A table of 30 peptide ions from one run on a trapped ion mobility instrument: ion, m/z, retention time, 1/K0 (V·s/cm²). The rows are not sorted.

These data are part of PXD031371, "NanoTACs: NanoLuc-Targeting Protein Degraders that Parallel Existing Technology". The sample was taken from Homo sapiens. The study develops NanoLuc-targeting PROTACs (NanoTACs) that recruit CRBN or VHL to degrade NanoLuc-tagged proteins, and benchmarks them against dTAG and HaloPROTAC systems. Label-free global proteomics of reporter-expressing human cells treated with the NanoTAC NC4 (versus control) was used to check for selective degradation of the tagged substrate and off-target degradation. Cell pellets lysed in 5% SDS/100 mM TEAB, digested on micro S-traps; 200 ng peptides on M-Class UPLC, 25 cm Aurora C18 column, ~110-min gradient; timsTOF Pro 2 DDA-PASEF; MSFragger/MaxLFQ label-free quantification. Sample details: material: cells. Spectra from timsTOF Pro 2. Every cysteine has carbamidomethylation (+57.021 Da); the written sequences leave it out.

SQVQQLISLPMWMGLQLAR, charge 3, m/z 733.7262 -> 1/K0 0.979, RT 115.4 min
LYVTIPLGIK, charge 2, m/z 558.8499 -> 1/K0 0.860, RT 93.9 min
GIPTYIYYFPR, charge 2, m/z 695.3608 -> 1/K0 0.991, RT 95.5 min
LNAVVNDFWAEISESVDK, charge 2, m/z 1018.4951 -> 1/K0 1.168, RT 110.7 min
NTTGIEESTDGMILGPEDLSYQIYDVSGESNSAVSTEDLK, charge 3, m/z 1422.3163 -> 1/K0 1.226, RT 108.0 min
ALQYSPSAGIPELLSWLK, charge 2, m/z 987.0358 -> 1/K0 1.135, RT 113.7 min
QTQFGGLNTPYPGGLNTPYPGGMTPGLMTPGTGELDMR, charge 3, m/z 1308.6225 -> 1/K0 1.119, RT 106.3 min
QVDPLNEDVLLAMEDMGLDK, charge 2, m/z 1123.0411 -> 1/K0 1.205, RT 113.7 min
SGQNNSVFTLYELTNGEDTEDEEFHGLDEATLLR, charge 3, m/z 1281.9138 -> 1/K0 1.174, RT 108.0 min
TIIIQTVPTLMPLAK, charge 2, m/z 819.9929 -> 1/K0 1.054, RT 101.0 min
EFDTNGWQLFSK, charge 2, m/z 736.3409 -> 1/K0 0.972, RT 94.4 min
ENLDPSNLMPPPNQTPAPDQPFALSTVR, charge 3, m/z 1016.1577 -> 1/K0 0.992, RT 99.4 min
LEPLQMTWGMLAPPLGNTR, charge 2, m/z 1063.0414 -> 1/K0 1.171, RT 109.9 min
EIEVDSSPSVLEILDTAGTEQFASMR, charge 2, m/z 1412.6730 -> 1/K0 1.343, RT 112.0 min
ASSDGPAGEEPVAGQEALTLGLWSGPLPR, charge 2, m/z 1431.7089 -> 1/K0 1.367, RT 105.9 min
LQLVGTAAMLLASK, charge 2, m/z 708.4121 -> 1/K0 0.974, RT 98.3 min
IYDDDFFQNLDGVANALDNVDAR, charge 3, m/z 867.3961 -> 1/K0 0.961, RT 111.9 min
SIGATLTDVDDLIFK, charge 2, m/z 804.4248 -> 1/K0 1.036, RT 107.4 min
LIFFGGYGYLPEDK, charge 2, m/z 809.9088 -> 1/K0 1.038, RT 101.2 min
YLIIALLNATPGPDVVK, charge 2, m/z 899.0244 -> 1/K0 1.091, RT 107.9 min
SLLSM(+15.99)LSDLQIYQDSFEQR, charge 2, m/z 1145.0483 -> 1/K0 1.223, RT 109.2 min
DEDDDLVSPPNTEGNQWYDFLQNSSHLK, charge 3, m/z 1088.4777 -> 1/K0 1.075, RT 103.7 min
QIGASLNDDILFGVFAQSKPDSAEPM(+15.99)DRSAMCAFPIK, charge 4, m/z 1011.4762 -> 1/K0 1.084, RT 108.2 min
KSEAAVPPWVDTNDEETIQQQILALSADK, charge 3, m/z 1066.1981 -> 1/K0 1.044, RT 105.6 min
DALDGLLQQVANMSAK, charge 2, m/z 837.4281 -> 1/K0 1.036, RT 109.8 min
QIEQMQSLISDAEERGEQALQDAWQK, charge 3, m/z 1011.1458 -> 1/K0 1.026, RT 109.8 min
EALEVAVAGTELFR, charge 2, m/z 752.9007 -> 1/K0 1.090, RT 96.2 min
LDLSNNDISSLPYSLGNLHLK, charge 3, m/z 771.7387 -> 1/K0 1.006, RT 101.0 min
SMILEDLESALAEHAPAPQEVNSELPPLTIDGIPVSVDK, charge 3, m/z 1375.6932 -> 1/K0 1.179, RT 114.6 min
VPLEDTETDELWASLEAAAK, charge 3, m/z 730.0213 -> 1/K0 0.933, RT 108.1 min